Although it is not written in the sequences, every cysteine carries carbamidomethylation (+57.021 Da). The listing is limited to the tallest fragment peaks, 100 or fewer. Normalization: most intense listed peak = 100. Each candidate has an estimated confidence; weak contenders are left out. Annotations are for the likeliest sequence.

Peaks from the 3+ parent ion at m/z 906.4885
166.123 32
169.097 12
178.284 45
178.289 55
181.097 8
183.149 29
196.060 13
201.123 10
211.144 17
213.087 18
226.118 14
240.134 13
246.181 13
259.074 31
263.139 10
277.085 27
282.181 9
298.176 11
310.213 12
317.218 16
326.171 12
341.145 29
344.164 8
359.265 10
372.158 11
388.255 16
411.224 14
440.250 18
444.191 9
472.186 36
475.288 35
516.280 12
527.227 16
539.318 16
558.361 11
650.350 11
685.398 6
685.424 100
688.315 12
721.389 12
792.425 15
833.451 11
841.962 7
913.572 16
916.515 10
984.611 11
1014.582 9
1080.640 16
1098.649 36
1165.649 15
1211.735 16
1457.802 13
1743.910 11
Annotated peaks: 213.087 b2-CH4SO, 259.074 b2-H2O, 277.085 b2, 317.218 y3, 326.171 b3-CH4SO, 372.158 b3-H2O, 388.255 y4, 558.361 y6, 1014.582 y10
Possible peptides:
* EM[Oxidation]LPIVDKPM[Oxidation]IQYIVDEIVAAGIK | 0.90
PTMs: oxidation on M2 and oxidation on M10
Elemental formula: C123H205N27O37S2
Theoretical neutral mass: 2716.4431 Da
Mass error: +0.2 ppm
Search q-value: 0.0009
Taxon: Escherichia coli
Measured neutral mass: 2716.444 Da

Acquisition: The origin of the sample is Escherichia coli. Sample details: run type: fraction series; strain: K12; material: affinity pull-down eluate from cell lysate; genotype: SPA-tagged yacL; treatment: anti-FLAG pull-down, bait YacL; extract: sulfo-SDA crosslinked tryptic peptides, peptide size exclusion fraction; fraction: SEC fraction 06. Enzyme: trypsin. The instrument in this experiment was Orbitrap Fusion Lumos.